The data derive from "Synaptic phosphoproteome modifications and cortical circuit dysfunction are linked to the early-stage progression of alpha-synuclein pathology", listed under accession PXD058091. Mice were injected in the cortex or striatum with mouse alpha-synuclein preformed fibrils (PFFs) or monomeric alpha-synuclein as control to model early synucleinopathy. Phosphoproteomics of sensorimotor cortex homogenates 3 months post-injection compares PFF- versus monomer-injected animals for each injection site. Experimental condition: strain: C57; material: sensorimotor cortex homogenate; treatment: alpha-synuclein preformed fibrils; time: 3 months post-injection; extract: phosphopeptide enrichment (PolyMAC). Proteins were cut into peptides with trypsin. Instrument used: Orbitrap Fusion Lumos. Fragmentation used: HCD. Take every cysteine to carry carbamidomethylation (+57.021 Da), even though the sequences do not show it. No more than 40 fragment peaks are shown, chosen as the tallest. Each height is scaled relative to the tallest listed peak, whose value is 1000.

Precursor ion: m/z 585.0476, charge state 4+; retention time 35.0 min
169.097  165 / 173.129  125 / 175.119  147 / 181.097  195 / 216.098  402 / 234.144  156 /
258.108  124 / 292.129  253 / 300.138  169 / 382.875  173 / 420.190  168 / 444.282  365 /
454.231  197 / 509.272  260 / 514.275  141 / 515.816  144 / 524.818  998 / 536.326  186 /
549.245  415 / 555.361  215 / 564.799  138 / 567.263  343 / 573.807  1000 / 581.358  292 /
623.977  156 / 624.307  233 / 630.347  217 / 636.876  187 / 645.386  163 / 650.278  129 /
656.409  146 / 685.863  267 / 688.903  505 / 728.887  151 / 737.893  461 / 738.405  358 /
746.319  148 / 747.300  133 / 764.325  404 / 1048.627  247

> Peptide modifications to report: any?
Yes. On the peptide: phosphorylation on S16.

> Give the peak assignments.
573.807 y_10++, 524.818 y_10-H3PO4++, 688.903 y_13-H3PO4++, 737.893 y_13++, 764.325 b_6+, 216.098 internal-TN, 444.282 y_4+, 581.358 y_11-H3PO4++, 685.863 y_12-NH3++, 292.129 b_2+, 1048.627 y_10-H3PO4+, 630.347 y_11++, 382.875 y_10+++, 420.190 b_3+, 645.386 y_12-H3PO4++, 234.144 y_2+, 728.887 y_13-H2O++, 564.799 y_10-H2O++, 747.300 b_6-NH3+, 650.278 b_5+, 258.108 internal-QE

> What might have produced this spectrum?
YQQETNVSQLPGRPKS[Phospho]PLSK
Probability correct: 99%

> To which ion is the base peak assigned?
It is y_10++ at m/z 573.807: the last 10 residues (PGRPKSPLSK), charge 2+.

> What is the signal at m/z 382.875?
mz=382.875; ion=y_10+++; description=the last 10 residues (PGRPKSPLSK), charge 3+

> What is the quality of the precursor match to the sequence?
Error +3.7 ppm vs. calculated m/z 585.0454.